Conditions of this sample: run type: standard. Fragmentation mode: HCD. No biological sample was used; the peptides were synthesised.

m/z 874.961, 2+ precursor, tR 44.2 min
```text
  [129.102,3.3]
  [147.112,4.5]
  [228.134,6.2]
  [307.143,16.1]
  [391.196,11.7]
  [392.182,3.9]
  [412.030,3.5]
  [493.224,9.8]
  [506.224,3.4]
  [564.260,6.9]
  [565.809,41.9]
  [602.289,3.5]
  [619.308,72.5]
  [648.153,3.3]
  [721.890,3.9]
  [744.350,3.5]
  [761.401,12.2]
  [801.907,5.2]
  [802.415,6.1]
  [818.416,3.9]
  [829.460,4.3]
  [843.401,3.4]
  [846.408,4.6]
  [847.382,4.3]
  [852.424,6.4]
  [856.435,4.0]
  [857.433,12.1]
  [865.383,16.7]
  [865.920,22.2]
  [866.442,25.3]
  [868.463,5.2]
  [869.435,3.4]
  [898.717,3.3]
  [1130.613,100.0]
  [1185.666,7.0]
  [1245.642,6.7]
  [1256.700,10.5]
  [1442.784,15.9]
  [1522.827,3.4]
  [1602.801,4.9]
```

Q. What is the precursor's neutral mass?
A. Multiplying (m/z − 1.00728) by 2 gives a neutral mass of 1747.907 Da.

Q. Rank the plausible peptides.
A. LNYLDPRISIAWC[Carbamidomethyl]K
Confidence: 0.99

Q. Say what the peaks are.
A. 147.112 is y1, 307.143 is y2, 493.224 is y3, 564.260 is y4, 1130.613 is y9, 565.809 is y9^2, 1245.642 is y10, 761.401 is y12^2, 818.416 is y13^2, 228.134 is b2, 391.196 is b3, 619.308 is b5, 1185.666 is b10, 1256.700 is b11, 1442.784 is b12, 721.890 is b12^2, 1602.801 is b13, 801.907 is b13^2, 129.102 is y1-18, 602.289 is b5-17, 866.442 is p-17^2, 392.182 is int(YLD), 506.224 is int(NYLD), 802.415 is b13^2 M+1